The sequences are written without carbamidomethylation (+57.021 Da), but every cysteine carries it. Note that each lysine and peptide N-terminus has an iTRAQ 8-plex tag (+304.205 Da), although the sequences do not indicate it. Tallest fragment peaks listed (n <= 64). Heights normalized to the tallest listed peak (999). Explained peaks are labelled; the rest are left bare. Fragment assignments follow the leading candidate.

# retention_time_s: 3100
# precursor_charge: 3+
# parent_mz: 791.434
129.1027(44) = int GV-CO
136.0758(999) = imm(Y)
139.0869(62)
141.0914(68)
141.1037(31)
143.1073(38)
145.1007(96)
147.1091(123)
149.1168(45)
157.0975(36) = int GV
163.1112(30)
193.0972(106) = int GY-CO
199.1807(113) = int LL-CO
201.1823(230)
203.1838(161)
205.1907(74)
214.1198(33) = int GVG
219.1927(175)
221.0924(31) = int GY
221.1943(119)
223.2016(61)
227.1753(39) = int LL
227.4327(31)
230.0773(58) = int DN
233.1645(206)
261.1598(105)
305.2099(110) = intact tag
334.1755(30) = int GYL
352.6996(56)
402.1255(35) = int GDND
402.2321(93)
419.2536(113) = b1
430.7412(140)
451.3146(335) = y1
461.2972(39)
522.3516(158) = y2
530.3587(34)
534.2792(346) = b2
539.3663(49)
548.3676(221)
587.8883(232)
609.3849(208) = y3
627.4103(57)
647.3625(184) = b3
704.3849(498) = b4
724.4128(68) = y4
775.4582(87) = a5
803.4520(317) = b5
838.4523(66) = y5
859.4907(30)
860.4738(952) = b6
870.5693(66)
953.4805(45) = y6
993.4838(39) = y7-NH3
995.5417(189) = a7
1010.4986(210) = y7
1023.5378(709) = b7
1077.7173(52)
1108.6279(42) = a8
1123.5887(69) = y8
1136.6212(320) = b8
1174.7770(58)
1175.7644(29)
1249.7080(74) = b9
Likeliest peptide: NDLGVGYLLIGDNDSAK [firm]
Modified residues: only the fixed ones | Elemental formula: C90[13C]14H170N26[15N]2O34 | Share of listed intensity explained: 70% | Backbone bonds with an ion: 16 of 16 | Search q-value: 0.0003 | Precursor neutral mass: 2371.280 Da

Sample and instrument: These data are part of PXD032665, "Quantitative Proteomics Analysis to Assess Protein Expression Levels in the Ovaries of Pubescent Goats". Source species: Capra hircus. Conditions of this sample: strain: Anhui white goat; material: ovary; itraq mix: prepubertal and pubertal ovaries. The digest was prepared with trypsin. Instrument = Q Exactive HF.